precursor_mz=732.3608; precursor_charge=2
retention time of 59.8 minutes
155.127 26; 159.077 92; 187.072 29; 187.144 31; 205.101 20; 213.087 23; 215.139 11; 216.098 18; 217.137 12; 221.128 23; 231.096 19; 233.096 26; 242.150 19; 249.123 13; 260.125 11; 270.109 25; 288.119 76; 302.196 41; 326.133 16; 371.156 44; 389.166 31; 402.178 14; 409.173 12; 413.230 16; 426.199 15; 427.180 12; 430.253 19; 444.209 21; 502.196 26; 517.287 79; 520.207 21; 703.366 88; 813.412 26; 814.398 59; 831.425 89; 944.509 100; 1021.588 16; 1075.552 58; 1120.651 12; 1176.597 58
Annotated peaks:
mz,ion
155.127,y1 +K(+8)
302.196,y2 +F
430.253,y3 +Q
517.287,y4 +S
703.366,y5 +W
831.425,y6 +Q
944.509,y7 +I
1075.552,y8 +M
1176.597,y9 +T
159.077,b2 +TG
288.119,b3 +E
389.166,b4 +T
520.207,b5 +M
413.230,y3-NH3
813.412,y6-H2O
814.398,y6-NH3
270.109,b3-H2O
371.156,b4-H2O
502.196,b5-H2O
260.125,a3
187.072,GE internal
205.101,TM-CO internal
213.087,ET-H2O internal
216.098,SQ internal
231.096,ET internal
233.096,TM internal
242.150,IQ internal
402.178,QWS internal
Sequences that fit:
1. TGETMIQWSQFK(+8), 99%
Calculated monoisotopic mass: 1462.7006 Da
Precursor error: +4.4 ppm
Share of listed intensity explained: 86%
Cleavages seen: 10 of 11

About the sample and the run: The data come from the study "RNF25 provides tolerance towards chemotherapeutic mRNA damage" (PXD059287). The specimen is from Homo sapiens. Experimental condition: strain: HAP1; material: cells; dose: 5 µM; time: 4 hours; extract: diGly (ubiquitin remnant) peptide enrichment. The proteins had been digested by trypsin. Instrument used: Q Exactive Plus. Fragmentation used: HCD.